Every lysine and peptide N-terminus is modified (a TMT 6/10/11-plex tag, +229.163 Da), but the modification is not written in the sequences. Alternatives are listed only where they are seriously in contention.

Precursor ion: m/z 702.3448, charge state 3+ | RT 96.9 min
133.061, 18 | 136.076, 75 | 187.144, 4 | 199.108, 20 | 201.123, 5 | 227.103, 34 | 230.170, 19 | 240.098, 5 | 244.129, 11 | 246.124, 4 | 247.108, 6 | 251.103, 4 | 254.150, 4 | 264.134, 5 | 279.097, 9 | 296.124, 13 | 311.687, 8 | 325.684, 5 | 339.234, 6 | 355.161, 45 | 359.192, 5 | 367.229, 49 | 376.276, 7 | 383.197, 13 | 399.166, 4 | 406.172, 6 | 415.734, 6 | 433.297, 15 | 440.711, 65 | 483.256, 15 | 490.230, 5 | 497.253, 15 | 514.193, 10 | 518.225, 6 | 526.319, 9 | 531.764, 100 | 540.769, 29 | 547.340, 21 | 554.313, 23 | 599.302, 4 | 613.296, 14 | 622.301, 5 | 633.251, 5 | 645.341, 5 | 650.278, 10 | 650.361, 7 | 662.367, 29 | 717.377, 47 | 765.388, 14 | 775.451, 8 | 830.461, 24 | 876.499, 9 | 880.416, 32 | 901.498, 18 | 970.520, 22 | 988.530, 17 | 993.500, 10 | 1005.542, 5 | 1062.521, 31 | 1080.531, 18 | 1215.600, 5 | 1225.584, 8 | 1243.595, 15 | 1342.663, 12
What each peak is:
* 531.764 = b7-H2O²⁺
* 136.076 = imm(Y)
* 440.711 = b5²⁺
* 367.229 = b1
* 355.161 = internal PEQ
* 227.103 = internal PE
* 880.416 = b5
* 1062.521 = b7-H2O
* 540.769 = b7²⁺
* 199.108 = internal PE-CO
* 230.170 = tag ion
* 133.061 = y1
* 1080.531 = b7
* 1243.595 = b8
* 497.253 = b6²⁺
* 613.296 = b8-H2O²⁺
* 765.388 = b4
* 296.124 = y2
* 383.197 = b4²⁺
* 1342.663 = b9
* 514.193 = internal PWDD
* 993.500 = b6
* 650.278 = y5
* 279.097 = y2-NH3
* 1225.584 = b8-H2O
* 650.361 = b3
* 518.225 = internal PEQY
* 406.172 = y3-H2O
* 339.234 = a1
* 1215.600 = a8
* 633.251 = y5-NH3
* 622.301 = b8²⁺
* 201.123 = internal IS
* 325.684 = b3²⁺
* 251.103 = internal SY
* 399.166 = internal PWD
Possible peptides:
1) HPWDDISYVIPEQYN, 0.99
Modifications: only the fixed ones; Formula: C95[13C]4H138N21[15N]O29; Precursor mass error: +1.0 ppm; Cleavages seen: 11 of 14; Measured neutral mass: 2104.013 Da

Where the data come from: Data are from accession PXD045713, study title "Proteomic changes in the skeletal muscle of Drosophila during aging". Species of origin: Drosophila melanogaster. Sample details: run type: fraction series; strain: w1118; material: thorax (skeletal muscle), male; mixed conditions: age 1 week and 8 weeks; fraction: 14. The peptides come from proteins digested with trypsin. Fragmentation: HCD; instrument: Orbitrap Fusion.